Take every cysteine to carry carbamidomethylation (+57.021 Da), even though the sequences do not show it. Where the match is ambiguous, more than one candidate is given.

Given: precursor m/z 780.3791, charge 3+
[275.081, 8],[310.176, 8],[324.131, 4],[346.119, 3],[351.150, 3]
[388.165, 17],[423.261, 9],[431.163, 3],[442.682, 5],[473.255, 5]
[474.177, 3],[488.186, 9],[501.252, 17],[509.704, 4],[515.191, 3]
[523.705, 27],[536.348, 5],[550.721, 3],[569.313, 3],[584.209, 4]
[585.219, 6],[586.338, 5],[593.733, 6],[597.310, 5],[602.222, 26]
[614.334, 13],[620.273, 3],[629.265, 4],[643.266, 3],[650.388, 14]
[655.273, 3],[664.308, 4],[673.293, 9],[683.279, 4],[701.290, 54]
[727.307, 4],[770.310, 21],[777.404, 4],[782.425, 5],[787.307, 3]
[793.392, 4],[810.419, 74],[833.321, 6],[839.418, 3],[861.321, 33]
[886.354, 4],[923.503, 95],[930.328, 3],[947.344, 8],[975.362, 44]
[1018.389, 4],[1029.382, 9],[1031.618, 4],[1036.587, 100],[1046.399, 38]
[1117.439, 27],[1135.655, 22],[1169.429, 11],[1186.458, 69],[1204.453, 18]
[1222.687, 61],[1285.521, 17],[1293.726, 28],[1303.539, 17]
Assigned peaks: y8 at 1036.59 | y7 at 923.50 | y6 at 810.42 | b11-H2O at 1186.46 | y10 at 1222.69 | b6 at 701.29 | b8 at 975.36 | b9 at 1046.40 | b7 at 861.32 | y11 at 1293.73 | b10 at 1117.44 | b9²⁺ at 523.71 | b5 at 602.22 | y9 at 1135.66 | b12 at 1303.54 | int. LCN at 388.17 | int. LLCN at 501.25 | b12-H2O at 1285.52 | y5 at 650.39 | a6 at 673.29 | b9-NH3 at 1029.38 | b8²⁺ at 488.19 | y3 at 423.26 | int. CN at 275.08 | y2 at 310.18 | b11-H2O²⁺ at 593.73 | a7 at 833.32 | y4 at 536.35 | b3 at 324.13 | b5-H2O at 584.21 | b6-H2O at 683.28 | y6-NH3 at 793.39 | b12-H2O²⁺ at 643.27 | b9-NH3²⁺ at 515.19 | b6²⁺ at 351.15 | int. CNA at 346.12 | b7²⁺ at 431.16
Interpretation: GHEYDVCNAASVLLCNLLYK
Reliability: 99%
Modifications: only the fixed ones; Formula: C102H159N27O32S2; Explained intensity: 85%; Cleavages seen: 15 of 19; Order not fixed by the main ion series: G1-E3, Y4-D5, Y19-K20

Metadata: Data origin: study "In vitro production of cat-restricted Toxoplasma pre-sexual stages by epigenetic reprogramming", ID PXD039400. Species listed for the study: Homo sapiens and Toxoplasma gondii RH. The sample: strain: RH AP2XII-1 mAID / AP2XI-2 mAID; material: infected human foreskin fibroblast cells; genotype: AP2XII-1 and AP2XI-2 conditional double knockdown (auxin-inducible degron); treatment: indole-3-acetic acid (AP2 depletion); time: 48 h; medium: DMEM with 10% fetal bovine serum. Protein cleavage by trypsin. Spectrometer: Q Exactive HF.